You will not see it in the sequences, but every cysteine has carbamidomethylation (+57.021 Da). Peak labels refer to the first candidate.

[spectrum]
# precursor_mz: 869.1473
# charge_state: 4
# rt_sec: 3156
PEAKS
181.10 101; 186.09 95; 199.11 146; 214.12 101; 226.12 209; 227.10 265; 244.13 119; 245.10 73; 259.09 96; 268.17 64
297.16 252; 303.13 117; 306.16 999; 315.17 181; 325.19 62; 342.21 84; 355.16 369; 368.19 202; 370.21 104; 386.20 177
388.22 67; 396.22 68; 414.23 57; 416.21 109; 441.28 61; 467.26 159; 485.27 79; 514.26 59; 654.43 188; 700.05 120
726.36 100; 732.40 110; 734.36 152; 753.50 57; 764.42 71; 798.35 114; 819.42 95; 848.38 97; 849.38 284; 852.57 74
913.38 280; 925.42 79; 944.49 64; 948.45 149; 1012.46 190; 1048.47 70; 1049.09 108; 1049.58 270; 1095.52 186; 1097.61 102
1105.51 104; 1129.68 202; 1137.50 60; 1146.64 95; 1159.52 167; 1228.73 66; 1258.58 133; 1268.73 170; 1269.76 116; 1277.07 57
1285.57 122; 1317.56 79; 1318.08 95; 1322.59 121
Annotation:
- b3, 214.12
- int(AAT-18), 226.12
- int(AAT), 244.13
- int(AVP), 268.17
- b4-18, 297.16
- y2, 306.16
- b4, 315.17
- int(PEQ), 355.16
- b5-18, 368.19
- b5, 386.20
- b6-18, 467.26
- b6, 485.27
- int(DREL), 514.26
- y6, 819.42
- y13(2+), 848.38
- y14-17(2+), 913.38
- y9-17, 1159.52
- y22-64(2+), 1285.57
- y22(2+), 1317.56
Suggested sequence: AAATAVPEQPTYNSSAAM[+15.9949]WMTTNQDRELDMR picked at isotope +1 - 0.80; AAATAVPEQPTYN[+0.9840]SSAAM[+15.9949]WMTTNQDRELDMR - 0.05
The 1 Da shift has two readings: isotope or deamidation.
Protein match: Uncharacterized protein (LMXM_31_0350, E9B2F6)
Position in protein: 407-437

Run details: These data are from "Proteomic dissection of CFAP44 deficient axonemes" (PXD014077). The sample was obtained from Leishmania mexicana MHOM/GT/2001/U1103. The peptides result from digestion with trypsin. Spectra were acquired by HCD fragmentation; the instrument was Q Exactive.